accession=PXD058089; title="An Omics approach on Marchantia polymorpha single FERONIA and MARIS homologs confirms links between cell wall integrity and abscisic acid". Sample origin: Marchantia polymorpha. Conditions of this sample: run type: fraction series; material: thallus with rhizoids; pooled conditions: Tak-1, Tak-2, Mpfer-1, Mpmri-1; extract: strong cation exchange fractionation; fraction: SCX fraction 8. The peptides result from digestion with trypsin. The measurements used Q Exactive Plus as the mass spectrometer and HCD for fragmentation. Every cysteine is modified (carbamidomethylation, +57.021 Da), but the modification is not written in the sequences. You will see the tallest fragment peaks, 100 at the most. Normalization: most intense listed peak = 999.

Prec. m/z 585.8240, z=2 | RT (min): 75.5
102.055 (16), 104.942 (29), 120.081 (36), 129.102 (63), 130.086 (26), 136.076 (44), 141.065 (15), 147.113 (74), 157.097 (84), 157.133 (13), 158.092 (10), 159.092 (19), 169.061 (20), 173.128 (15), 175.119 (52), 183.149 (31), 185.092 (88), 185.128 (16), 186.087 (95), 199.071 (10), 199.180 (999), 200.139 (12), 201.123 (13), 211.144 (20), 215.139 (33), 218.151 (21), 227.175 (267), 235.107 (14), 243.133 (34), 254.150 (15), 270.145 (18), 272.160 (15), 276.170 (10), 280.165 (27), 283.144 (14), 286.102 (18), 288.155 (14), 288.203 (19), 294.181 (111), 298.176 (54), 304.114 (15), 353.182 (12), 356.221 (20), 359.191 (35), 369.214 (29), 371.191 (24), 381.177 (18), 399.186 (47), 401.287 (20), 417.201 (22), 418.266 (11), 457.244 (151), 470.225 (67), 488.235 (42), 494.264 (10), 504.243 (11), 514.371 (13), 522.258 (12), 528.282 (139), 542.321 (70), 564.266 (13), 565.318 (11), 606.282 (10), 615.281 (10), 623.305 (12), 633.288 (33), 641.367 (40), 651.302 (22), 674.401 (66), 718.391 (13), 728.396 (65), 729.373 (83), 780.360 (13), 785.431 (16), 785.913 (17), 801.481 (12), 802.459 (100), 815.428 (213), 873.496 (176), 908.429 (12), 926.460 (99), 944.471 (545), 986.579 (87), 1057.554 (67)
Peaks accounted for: 199.180 a2, 944.471 y8, 227.175 b2, 815.428 y7, 457.244 y3, 528.282 y4, 294.181 y2, 926.460 y8-H2O, 147.113 y1, 1057.554 y9, 728.396 y6, 129.102 y1-H2O, 136.076 Imm-Y, 641.367 y5, 120.081 Imm-F, 359.191 internal-SSIA, 243.133 internal-IE, 215.139 internal-IE-CO, 130.086 y1-NH3, 417.201 internal-IESS, 356.221 b3, 286.102 internal-ESS-H2O, 270.145 internal-SSI-H2O, 185.128 internal-IA, 102.055 Imm-E, 254.150 internal-SIA-H2O, 272.160 internal-SIA, 304.114 internal-ESS, 173.128 internal-SI-CO, 235.107 internal-AY, 288.155 internal-SSI, 157.133 internal-IA-CO, 201.123 internal-SI, 276.170 y2-H2O
Possible peptides:
- LIESSIAYFK (65%)
- LIESSLAYFK (30%)
Precursor neutral mass: 1169.633 Da